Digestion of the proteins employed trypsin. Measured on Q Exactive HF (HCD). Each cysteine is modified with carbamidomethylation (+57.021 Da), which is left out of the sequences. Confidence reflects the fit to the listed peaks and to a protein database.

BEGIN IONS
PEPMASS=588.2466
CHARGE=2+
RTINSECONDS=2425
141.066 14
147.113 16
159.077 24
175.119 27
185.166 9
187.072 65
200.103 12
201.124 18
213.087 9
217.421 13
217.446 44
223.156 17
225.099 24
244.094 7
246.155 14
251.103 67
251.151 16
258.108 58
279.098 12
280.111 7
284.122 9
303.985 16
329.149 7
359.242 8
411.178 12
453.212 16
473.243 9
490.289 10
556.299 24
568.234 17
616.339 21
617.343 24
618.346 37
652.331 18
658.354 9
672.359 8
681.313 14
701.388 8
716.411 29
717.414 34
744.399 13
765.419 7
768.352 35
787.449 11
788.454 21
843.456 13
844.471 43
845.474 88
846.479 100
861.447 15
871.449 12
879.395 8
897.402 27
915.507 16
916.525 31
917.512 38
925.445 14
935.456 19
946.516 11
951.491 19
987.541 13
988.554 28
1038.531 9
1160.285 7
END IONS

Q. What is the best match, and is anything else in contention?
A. DYESLDYDR [confident]

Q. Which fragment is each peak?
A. [(175.119, "y1"), (453.212, "y3"), (568.234, "y4"), (681.313, "y5"), (768.352, "y6"), (897.402, "y7"), (279.098, "b2"), (879.395, "y7-H2O"), (251.103, "a2")]